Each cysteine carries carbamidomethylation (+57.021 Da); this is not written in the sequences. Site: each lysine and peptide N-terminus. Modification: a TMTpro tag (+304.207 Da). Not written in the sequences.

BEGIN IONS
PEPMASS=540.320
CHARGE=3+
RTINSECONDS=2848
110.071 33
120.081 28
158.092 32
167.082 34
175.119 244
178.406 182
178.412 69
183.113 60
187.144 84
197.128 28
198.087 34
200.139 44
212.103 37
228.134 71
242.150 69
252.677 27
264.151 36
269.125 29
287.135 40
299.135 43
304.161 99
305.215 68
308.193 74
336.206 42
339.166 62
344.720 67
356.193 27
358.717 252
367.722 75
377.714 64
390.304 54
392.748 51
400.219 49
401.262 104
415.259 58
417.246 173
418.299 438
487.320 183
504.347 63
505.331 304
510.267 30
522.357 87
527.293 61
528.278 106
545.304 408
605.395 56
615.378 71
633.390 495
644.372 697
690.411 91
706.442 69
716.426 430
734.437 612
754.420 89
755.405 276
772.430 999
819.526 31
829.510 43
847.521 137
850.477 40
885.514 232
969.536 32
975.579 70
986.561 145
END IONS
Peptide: LSQTLQVQLER
Estimated confidence: 0.99
Mods: only the fixed ones
Theoretical neutral mass: 1617.9375 Da
Source protein: Rab GTPase-binding effector protein 1 (RABEP1, Q15276)
Position in protein: 824-834
Neutral mass: 1617.938 Da
Peak annotations: y1-NH3 = 158.092, y1 = 175.119, int. QV-CO = 200.139, int. QV = 228.134, int. LQ = 242.150, y4-H2O 2+ = 264.151, y2-NH3 = 287.135, y2 = 304.161, whole tag = 305.215, int. QVQ = 356.193, y6-H2O 2+ = 377.714, a1 = 390.304, y3-NH3 = 400.219, y3 = 417.246, b1 = 418.299, b2-H2O = 487.320, b2 = 505.331, y4-H2O = 527.293, y4-NH3 = 528.278, y4 = 545.304, a3 = 605.395, b3-H2O = 615.378, b3 = 633.390, y5 = 644.372, a4 = 706.442, b4-H2O = 716.426, b4 = 734.437, y6-H2O = 754.420, y6-NH3 = 755.405, y6 = 772.430, a5 = 819.526, b5-H2O = 829.510, b5 = 847.521, y7 = 885.514, y8-NH3 = 969.536, b6 = 975.579, y8 = 986.561

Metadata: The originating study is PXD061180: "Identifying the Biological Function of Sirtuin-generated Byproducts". Sample species: Homo sapiens. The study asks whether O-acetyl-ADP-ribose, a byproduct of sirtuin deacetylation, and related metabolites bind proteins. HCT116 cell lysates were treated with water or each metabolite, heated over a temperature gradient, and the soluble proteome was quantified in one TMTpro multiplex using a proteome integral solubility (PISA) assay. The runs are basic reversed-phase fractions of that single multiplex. Recorded for this sample: strain: HCT116; material: cell lysate; extract: soluble fraction after 48-58 °C heat gradient; multiplexed treatments: water control, O-acetyl-ADP-ribose, ADP-ribose, nicotinamide, NAD, AMP (1 mM each). The protease here was trypsin. How were the spectra acquired? On Orbitrap Fusion Lumos, using HCD.